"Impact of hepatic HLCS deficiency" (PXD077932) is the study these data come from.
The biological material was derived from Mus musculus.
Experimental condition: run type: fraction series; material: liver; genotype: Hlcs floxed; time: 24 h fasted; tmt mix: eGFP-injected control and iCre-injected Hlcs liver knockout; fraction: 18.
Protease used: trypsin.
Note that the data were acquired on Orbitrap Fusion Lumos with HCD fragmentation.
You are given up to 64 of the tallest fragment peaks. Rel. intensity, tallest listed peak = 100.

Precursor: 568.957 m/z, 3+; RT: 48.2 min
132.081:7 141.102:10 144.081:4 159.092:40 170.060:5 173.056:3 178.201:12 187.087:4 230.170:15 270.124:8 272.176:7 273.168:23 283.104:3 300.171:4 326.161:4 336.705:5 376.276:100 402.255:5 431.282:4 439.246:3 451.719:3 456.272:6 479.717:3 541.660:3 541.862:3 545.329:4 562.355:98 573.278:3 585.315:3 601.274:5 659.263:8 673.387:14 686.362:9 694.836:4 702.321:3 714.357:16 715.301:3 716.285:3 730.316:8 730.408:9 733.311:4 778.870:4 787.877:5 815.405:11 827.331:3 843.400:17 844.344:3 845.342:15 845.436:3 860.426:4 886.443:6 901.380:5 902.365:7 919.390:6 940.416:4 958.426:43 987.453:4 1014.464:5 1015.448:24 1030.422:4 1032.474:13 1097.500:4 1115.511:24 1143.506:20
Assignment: LWREEEDGQWK(tmt) (confidence 99%)
PTMs: a TMT 6/10/11-plex tag on K11
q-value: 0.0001
Species: Mus musculus
Order not fixed by the main ion series: L1-W2
What each peak is:
132.081 7 ?
141.102 10 ?
144.081 4 ?
159.092 40 immonium W
170.060 5 ?
173.056 3 DG internal
178.201 12 ?
187.087 4 ?
230.170 15 intact tag
270.124 8 ?
272.176 7 a2
273.168 23 y2-NH3++
283.104 3 ?
300.171 4 b2
326.161 4 ?
336.705 5 ?
376.276 100 y1
402.255 5 ?
431.282 4 ?
439.246 3 b3-NH3
451.719 3 ?
456.272 6 b3
479.717 3 b7++
541.660 3 ?
541.862 3 ?
545.329 4 y2-NH3
562.355 98 y2
573.278 3 ?
585.315 3 b4
601.274 5 WREE internal
659.263 8 ?
673.387 14 y3-NH3
686.362 9 a5
694.836 4 y9-NH3++
702.321 3 ?
714.357 16 b5
715.301 3 ?
716.285 3 ?
730.316 8 ?
730.408 9 y4-NH3
733.311 4 ?
778.870 4 ?
787.877 5 y10-NH3++
815.405 11 a6
827.331 3 ?
843.400 17 b6
844.344 3 ?
845.342 15 ?
845.436 3 y5-NH3
860.426 4 ?
886.443 6 ?
901.380 5 ?
902.365 7 ?
919.390 6 ?
940.416 4 b7-H2O
958.426 43 b7
987.453 4 a8
1014.464 5 ?
1015.448 24 b8
1030.422 4 ?
1032.474 13 ?
1097.500 4 ?
1115.511 24 a9
1143.506 20 b9